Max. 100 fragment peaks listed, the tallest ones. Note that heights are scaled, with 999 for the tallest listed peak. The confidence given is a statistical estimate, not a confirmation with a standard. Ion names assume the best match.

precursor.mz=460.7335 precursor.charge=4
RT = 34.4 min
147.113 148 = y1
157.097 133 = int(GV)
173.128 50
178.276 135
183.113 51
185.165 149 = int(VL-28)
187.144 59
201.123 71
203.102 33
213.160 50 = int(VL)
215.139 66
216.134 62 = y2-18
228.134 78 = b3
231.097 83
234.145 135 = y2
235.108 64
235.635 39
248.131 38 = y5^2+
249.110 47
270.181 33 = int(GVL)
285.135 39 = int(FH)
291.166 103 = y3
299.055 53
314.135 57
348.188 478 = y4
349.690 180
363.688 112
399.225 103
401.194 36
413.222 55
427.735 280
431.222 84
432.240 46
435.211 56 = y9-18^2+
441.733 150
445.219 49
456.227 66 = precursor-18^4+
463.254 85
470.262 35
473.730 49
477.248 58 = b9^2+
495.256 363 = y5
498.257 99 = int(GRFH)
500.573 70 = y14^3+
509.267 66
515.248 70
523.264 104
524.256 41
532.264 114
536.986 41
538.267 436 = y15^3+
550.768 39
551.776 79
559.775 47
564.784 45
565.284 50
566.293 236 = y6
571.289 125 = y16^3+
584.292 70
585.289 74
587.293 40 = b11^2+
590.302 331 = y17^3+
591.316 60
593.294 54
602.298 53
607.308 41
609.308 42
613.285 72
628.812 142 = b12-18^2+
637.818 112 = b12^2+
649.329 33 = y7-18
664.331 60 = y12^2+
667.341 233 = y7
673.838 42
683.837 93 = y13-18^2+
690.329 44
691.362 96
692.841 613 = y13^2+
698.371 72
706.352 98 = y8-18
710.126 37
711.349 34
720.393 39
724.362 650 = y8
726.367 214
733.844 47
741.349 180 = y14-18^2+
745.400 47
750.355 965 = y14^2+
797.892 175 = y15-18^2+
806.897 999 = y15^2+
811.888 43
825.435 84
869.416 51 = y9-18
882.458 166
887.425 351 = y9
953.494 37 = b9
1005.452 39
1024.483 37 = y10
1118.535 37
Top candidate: AGVLDGRFHYGTAFGGSK
Probability correct: 99%
Competing matches: none found
Modified residues: none; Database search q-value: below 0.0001; Observed mass: 1838.905 Da; Residues the ladder does not order: R7-F8

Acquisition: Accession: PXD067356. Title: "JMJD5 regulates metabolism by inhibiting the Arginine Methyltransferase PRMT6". Organisms in this study: Homo sapiens and Mus musculus. Experimental condition: genotype: JMJD5 catalytically dead mutant. Protease: trypsin. Spectra from Orbitrap Fusion Lumos, fragmentation method HCD.